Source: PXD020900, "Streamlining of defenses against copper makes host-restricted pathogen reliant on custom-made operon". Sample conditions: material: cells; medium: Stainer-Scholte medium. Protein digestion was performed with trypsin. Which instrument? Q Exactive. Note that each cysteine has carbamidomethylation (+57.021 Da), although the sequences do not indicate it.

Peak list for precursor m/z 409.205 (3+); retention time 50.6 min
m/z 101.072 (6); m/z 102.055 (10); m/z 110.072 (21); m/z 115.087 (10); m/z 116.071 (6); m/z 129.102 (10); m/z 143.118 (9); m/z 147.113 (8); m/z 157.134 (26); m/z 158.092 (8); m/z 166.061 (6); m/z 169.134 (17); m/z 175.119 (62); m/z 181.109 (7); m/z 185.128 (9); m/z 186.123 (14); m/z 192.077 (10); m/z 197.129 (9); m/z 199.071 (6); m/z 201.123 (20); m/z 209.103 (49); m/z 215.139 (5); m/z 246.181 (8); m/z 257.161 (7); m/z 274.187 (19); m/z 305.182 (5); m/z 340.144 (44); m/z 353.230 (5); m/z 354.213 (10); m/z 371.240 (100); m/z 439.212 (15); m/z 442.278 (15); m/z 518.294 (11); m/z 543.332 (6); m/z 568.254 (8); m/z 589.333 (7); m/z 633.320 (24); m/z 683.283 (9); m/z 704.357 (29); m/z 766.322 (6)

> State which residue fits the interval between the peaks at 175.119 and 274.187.
It works out to 99.068, which fits valine (V) (residue mass 99.068).

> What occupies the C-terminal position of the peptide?
Arginine, symbol R.

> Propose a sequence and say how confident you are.
AHMVEDTAPVR [0.99]

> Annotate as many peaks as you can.
102.055: Imm-E, 110.072: Imm-H, 158.092: y1-17, 169.134: int. PV-28, 175.119: y1, 181.109: a2, 186.123: y3^2, 197.129: int. PV, 209.103: b2, 257.161: y2-17, 274.187: y2, 340.144: b3, 353.230: y3-18, 354.213: y3-17, 371.240: y3, 439.212: b4, 442.278: y4, 568.254: b5, 683.283: b6, 766.322: b7-18